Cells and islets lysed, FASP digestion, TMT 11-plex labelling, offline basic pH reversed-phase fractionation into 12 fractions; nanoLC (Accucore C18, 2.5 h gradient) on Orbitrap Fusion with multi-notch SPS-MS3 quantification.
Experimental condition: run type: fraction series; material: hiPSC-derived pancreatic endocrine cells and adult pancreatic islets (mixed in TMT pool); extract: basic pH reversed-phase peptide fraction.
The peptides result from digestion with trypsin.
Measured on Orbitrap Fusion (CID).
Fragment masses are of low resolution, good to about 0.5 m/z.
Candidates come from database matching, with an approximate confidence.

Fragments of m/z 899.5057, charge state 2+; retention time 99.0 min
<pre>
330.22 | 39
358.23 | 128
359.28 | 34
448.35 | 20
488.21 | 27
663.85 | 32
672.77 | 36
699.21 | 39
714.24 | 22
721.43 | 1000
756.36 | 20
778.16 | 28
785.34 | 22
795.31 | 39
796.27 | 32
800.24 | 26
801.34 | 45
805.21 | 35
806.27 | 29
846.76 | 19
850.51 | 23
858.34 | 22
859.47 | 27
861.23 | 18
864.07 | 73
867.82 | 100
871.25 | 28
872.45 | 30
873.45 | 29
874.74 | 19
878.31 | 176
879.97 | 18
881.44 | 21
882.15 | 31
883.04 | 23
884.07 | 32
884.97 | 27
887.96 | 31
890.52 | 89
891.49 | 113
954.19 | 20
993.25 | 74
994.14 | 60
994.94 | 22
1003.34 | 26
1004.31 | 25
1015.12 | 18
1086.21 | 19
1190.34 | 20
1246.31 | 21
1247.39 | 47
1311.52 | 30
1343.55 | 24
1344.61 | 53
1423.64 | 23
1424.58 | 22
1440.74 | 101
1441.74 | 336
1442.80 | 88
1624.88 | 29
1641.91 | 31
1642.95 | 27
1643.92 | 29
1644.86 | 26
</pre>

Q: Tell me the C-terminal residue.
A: It is arginine (R).

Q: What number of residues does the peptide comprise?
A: Its length is 15 residues.

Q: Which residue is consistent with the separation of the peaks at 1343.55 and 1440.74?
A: Observed 97.19, residue mass 97.05, matched to proline (P).

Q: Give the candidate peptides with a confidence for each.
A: (tmt)-QPPGPVPTPPLPSER - 0.98

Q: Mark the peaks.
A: a1 at 330.22 | b1 at 358.23 | b1 M+1 at 359.28 | y4 at 488.21 | y7 at 795.31 | b6 at 805.21 | y8-H2O at 878.31 | prec-H2O++ at 890.52 | prec-NH3++ at 891.49 | b8 at 1003.34 | y13 at 1343.55 | y14-NH3 at 1423.64 | y14-NH3 M+1 at 1424.58 | y14 at 1440.74